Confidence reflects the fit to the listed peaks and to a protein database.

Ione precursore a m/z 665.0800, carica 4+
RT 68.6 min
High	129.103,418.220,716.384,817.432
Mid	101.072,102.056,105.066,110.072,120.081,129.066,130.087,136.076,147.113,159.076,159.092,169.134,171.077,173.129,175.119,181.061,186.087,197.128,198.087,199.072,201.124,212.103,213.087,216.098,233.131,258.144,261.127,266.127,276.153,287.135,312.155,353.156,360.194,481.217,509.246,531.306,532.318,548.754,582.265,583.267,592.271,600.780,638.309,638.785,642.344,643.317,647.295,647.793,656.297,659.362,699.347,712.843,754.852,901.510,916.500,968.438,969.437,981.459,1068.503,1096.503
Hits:
  SQHQTKEEQSQITSQVTGQIGWR selected as M+1, probability 0.45
  SQHQTKEEQSQITSQ[Deamidated]VTGQIGWR, probability 0.40
Protein: AP-2 complex subunit mu (AP2M1, Q96CW1) | Residues: 140-162 | Species: Homo sapiens | Measured neutral mass: 2656.291 Da (M+1 peak)
Fragment matches, assuming the first: 101.07 Imm-Q, 102.06 Imm-E, 110.07 Imm-H, 159.08 int TG, 159.09 Imm-W, 173.13 int VT-CO, 175.12 y1, 186.09 int GQ, 198.09 b2-H2O, 199.07 b2-NH3, 201.12 int VT, 216.10 b2, 258.14 int KE, 266.13 int QH, 287.14 int TGQ, 353.16 b3, 418.22 y3, 481.22 b4, 509.25 b13³⁺, 531.31 y4, 548.75 b9²⁺, 582.27 b5, 583.27 b10-H2O²⁺, 592.27 b10²⁺, 647.30 b11-H2O²⁺, 647.79 b11-NH3²⁺, 656.30 b11²⁺, 659.36 y5, 712.84 b12²⁺, 716.38 y6, 754.85 b13-NH3²⁺, 817.43 y7, 916.50 y8, 968.44 b8, 969.44 b8 isotope, 1068.50 a9, 1096.50 b9

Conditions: The sample comes from Homo sapiens. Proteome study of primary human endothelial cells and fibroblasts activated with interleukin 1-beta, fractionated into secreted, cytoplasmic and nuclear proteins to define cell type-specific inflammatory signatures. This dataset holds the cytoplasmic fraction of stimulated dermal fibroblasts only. Conditions of this sample: material: primary fibroblasts; treatment: interleukin 1-beta; extract: cytoplasmic fraction; method: Q Exactive, data-dependent, label-free. Digestion: trypsin. The peptide ions were fragmented by HCD.